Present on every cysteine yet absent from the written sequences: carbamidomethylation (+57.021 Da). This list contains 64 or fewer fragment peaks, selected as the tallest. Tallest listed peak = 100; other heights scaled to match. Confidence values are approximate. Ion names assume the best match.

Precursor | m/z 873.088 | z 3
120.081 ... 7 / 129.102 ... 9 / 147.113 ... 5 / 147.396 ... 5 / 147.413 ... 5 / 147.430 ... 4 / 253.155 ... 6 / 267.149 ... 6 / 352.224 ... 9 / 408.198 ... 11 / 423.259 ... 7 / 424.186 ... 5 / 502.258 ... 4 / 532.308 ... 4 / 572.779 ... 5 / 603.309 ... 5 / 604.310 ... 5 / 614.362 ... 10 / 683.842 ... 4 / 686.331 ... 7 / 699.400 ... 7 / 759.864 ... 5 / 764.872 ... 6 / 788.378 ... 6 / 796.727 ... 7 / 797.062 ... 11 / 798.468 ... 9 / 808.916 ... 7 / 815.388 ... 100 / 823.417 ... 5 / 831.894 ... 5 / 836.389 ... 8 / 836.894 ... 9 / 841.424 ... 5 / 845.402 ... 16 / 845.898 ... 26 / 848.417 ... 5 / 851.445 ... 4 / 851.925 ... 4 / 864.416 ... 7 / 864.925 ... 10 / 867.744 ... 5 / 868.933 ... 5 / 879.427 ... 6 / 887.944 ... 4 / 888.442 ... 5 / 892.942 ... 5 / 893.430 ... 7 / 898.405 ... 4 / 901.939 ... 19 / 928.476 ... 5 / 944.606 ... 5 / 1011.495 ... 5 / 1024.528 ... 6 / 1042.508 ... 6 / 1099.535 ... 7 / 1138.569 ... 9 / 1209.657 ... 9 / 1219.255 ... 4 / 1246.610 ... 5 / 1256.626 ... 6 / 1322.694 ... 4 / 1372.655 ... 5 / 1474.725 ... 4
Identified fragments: 502.258 = y4; 603.309 = y5 +T; 815.388 = y7 +PD; 408.198 = y7++; 928.476 = y8 +I; 1042.508 = y9 +N; 1099.535 = y10 +G; 1246.610 = y11 +F; 1474.725 = y13 +ID; 1256.626 = b10; 686.331 = b11++ +D; 759.864 = b12++ +F; 788.378 = b13++ +G; 845.402 = b14++ +N; 901.939 = b15++ +I; 836.389 = b14-H2O++; 836.894 = b14-NH3++; 892.942 = b15-H2O++; 893.430 = b15-NH3++; 120.081 = F immonium; 845.898 = b14++ iso1
ID: EKEHLQQSYIDFGNIPDTTPER - 0.90
Modified residues: none
Elemental formula: C114H173N31O40
Calculated monoisotopic mass: 2616.2456 Da
Share of listed intensity explained: 51%
Bonds covered: 9 of 21
Order not fixed by the main ion series: E1-Y9, P16-D17, T19-R22

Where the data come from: Conditions of this sample: run type: standard. Fragmentation was carried out by HCD. Source: synthetic peptides.